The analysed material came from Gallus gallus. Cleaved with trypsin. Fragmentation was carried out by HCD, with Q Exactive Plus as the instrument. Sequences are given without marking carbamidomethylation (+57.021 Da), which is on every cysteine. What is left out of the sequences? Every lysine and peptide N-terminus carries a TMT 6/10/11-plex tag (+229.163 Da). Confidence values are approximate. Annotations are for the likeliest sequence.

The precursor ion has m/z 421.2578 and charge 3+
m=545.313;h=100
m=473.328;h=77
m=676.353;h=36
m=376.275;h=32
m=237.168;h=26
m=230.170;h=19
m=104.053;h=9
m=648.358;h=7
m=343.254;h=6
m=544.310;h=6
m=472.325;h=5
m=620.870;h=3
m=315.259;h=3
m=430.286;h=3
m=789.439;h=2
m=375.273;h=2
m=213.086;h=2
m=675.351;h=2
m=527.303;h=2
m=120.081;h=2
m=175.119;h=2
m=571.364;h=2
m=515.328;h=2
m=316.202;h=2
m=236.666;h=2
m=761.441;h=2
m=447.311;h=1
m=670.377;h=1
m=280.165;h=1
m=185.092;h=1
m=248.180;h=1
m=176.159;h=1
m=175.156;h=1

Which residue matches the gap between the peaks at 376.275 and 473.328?
With a residue mass of 97.053, proline (P) matches the gap of 97.053.

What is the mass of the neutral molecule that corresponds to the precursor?
Neutral mass = 3 × (m/z − 1.00728) = 1260.752 Da.

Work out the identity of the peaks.
104.053 imm. M | 230.170 intact tag | 237.168 y2(2+) | 315.259 a1 | 343.254 b1 | 376.275 y1 | 430.286 b2 | 473.328 y2 | 527.303 b3-H2O | 545.313 b3 | 648.358 a4 | 676.353 b4 | 761.441 a5 | 789.439 b5

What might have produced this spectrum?
LSDMIPK (near certain)

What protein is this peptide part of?
Integrin beta (ITGB2, A0A8V0YJ29), residues 365 to 371; number of other genes with the same peptide: 1.

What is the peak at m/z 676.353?
Assignment for m/z 676.353: b4, i.e. the first 4 residues (LSDM), charge 1+.